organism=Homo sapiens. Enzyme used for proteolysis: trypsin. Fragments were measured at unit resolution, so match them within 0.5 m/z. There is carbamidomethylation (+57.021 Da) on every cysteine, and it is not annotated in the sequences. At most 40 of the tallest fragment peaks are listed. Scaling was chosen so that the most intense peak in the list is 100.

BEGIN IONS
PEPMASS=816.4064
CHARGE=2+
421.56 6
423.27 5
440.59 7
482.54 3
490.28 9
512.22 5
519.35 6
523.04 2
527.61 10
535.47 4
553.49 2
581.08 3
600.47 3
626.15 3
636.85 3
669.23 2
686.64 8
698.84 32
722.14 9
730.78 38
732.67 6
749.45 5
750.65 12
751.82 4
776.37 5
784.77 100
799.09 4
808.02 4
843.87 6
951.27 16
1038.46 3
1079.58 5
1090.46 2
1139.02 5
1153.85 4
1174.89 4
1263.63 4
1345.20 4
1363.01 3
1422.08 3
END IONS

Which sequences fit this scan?
TAPVALEAENRGEM(+15.99)K
Est. probability: 0.99

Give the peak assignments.
y(3)	423.27
b(6)-H2O	535.47
b(6)	553.49
y(13)++	730.78
y(6)	750.65
y(6) iso1	751.82
y(9)	1079.58
y(11)	1263.63
y(12)	1363.01

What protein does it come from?
Synaptotagmin-like protein 2 (SYTL2, Q9HCH5), residues 759 to 773.